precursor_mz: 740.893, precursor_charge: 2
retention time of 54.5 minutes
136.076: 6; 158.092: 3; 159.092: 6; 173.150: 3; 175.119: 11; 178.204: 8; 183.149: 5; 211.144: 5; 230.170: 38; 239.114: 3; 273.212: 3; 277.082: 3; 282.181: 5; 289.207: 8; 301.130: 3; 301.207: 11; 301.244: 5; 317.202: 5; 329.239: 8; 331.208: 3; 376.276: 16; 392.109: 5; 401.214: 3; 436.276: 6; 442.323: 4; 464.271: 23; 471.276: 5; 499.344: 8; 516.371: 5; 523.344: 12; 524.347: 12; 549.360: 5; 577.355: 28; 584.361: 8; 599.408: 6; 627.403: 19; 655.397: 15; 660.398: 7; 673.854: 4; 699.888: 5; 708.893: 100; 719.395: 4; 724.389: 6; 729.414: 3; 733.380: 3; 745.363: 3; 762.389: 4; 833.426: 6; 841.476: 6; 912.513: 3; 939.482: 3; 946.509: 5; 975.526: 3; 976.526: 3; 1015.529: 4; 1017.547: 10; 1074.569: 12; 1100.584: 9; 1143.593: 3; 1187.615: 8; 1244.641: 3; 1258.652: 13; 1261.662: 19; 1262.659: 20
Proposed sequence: (tmt)-SM(ox)ALAWASSGVR
Confidence in the match: 0.90
Modified residues: a TMT 6/10/11-plex tag on the N-terminus and oxidation on M2
Chemical formula: C61[13C]4H106N17[15N]O19S
Calculated mass: 1479.7707 Da
Share of listed intensity explained: 43%
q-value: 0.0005
Protein: Peroxisomal trans-2-enoyl-CoA reductase (Pecr, Q99MZ7)
Measured neutral mass: 1479.771 Da
Ions assigned: parent-CH4SO++ = 708.893 | intact tag = 230.170 | b5-CH4SO+ = 655.397 | y1+ = 175.119 | y10+ = 1017.547 | y11-CH4SO+ = 1100.584 | b4-CH4SO+ = 584.361 | a1+ = 289.207 | y8+ = 833.426 | b6-CH4SO+ = 841.476 | Imm-W = 159.092 | y9+ = 946.509 | b1+ = 317.202 | b3-CH4SO+ = 471.276 | b5+ = 719.395 | y7+ = 762.389 | y3+ = 331.208 | y1-NH3+ = 158.092 | b7-CH4SO+ = 912.513 | y4-NH3+ = 401.214 | y7-NH3+ = 745.363 | b10-CH4SO+ = 1143.593

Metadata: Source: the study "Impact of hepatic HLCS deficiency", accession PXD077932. Sample species: Mus musculus. Sample conditions: run type: fraction series; material: liver; genotype: Hlcs floxed; time: 24 h fasted; tmt mix: eGFP-injected control and iCre-injected Hlcs liver knockout; fraction: 12. The digesting enzyme was trypsin. MS/MS on Orbitrap Fusion Lumos, fragmentation by HCD.